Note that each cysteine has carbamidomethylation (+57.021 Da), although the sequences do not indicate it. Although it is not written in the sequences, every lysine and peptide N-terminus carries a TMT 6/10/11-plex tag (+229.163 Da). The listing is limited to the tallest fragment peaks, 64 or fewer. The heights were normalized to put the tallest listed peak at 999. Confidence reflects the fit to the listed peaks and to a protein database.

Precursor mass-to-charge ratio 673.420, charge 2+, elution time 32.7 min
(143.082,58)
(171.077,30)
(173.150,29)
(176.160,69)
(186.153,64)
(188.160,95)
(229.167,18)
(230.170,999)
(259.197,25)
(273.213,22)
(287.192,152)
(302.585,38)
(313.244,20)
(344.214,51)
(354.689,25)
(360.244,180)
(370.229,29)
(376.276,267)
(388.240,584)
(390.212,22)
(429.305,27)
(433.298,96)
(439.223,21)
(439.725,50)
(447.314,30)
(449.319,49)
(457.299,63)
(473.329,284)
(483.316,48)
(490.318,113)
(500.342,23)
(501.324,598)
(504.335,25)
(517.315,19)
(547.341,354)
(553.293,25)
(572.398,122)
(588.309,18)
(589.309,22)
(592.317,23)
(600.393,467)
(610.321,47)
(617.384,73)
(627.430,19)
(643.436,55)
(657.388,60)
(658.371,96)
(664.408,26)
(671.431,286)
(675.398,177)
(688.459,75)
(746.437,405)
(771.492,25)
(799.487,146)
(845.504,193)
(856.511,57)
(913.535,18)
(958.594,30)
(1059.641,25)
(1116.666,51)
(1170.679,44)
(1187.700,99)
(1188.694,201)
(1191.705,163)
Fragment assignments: y1 376.28 | y2 433.30 | y3 490.32 | y4 547.34 | y5 675.40 | y6 746.44 | y7 845.50 | y8 958.59 | y9 1059.64 | b1 287.19 | b2 388.24 | b3 501.32 | b4 600.39 | b5 671.43 | b6 799.49 | b7 856.51 | b8 913.54 | y5-NH3 658.37 | b2-H2O 370.23 | b3-H2O 483.32 | a1 259.20 | a2 360.24 | a3 473.33 | a4 572.40 | a5 643.44 | a6 771.49 | p-H2O^2 664.41 | cleaved tag 230.17
Leading candidate: GTIVAQGGGK
Confidence: 90%
Not ruled out: n/a
Calculated mass: 1344.8131 Da
Intensity explained: 77%
Bond coverage: 9 of 9
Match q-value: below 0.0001
Protein: Protein unc-45 homolog B (Unc45b, Q8CGY6)
Residues: 668-677
Residues the ladder does not order: none

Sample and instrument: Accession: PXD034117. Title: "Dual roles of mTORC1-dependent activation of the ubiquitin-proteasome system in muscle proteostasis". This one is from Mus musculus. Sample details: material: skeletal muscle. Proteolysis was carried out with trypsin. Instrument | Q Exactive HF.